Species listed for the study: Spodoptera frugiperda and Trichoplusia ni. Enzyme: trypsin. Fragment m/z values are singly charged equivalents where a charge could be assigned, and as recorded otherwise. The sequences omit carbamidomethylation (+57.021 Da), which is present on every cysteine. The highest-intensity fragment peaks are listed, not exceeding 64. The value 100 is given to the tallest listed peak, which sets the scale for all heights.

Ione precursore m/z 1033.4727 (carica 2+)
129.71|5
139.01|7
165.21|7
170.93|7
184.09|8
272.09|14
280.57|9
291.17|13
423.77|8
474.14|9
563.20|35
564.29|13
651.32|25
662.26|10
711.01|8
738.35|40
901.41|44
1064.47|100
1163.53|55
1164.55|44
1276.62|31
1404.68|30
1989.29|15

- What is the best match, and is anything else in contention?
  DSSSDAVQIVYYSSCLSGK
Probability: 99%

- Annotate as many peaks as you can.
  1064.47	y9
1163.53	y10
901.41	y8
738.35	y7
563.20	b6
1276.62	y11
1404.68	y12
651.32	y6
272.09	b3-H2O
564.29	y5
291.17	y3
662.26	b7
474.14	b5-H2O

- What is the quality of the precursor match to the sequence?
  -0.1 ppm, based on a calculated m/z of 1033.4728.

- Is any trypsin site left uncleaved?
  None present.